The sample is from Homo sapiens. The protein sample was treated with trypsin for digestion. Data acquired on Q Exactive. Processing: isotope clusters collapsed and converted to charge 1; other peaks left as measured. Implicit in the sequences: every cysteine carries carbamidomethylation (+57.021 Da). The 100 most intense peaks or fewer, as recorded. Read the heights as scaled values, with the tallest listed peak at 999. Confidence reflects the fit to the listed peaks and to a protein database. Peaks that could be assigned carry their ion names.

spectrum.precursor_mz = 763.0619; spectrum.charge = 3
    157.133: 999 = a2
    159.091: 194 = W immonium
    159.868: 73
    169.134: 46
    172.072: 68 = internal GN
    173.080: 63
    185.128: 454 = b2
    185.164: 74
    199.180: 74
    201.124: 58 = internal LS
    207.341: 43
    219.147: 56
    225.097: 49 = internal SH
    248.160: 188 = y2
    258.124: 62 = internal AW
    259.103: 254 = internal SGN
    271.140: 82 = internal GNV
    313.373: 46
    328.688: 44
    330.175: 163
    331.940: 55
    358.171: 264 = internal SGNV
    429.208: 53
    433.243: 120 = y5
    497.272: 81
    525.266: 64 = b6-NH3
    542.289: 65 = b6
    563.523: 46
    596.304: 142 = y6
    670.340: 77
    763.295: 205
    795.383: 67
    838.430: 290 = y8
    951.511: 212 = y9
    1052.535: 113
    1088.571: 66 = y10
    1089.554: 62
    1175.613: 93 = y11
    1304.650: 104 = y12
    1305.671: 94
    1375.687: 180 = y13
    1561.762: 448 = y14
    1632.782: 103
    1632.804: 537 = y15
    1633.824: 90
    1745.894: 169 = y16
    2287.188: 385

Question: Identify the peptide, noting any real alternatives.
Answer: ALSGNVIAWAESHIEIYGGATK
P(correct): 99%

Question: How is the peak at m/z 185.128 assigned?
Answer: m/z 185.128 is due to b2, that is, the first 2 residues (AL), charge 1+.